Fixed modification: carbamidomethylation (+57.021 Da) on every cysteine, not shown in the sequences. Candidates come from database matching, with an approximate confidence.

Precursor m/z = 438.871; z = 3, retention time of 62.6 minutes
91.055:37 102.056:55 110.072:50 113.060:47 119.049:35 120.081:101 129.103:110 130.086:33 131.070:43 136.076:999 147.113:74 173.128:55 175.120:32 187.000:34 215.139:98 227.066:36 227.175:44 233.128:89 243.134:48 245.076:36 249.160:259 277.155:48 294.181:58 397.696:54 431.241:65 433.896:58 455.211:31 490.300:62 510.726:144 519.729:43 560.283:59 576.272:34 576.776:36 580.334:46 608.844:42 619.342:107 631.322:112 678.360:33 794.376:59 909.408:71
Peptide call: YLEDYAEHFK, probability 0.99
Modifications: none
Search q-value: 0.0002
Protein match: Flavin-containing monooxygenase (WBGene00111496, A0A2A6BCC3)
Peaks accounted for:
ion	m/z
y1	147.113
y2	294.181
y3	431.241
y4	560.283
y5	631.322
y6	794.376
y6++	397.696
y7	909.408
y7++	455.211
y8++	519.729
y9++	576.272
b2	277.155
y1-H2O	129.103
y1-NH3	130.086
y8-H2O++	510.726
a2	249.160
int LE-CO	215.139
int ED-H2O	227.066
int LE	243.134
int ED	245.076
E immonium	102.056
H immonium	110.072
F immonium	120.081
Y immonium	136.076
y9++ M+1	576.776

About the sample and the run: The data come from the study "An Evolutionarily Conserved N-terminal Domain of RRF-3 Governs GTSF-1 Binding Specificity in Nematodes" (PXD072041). Organisms in this study: Caenorhabditis briggsae and Pristionchus pacificus. Sample conditions: material: whole animals (gravid adults); genotype: wild type; treatment: IgG control (rabbit IgG); time: adult; extract: immunoprecipitation. Proteins were proteolysed with trypsin. Precursors were fragmented using HCD; instrument: Q Exactive Plus.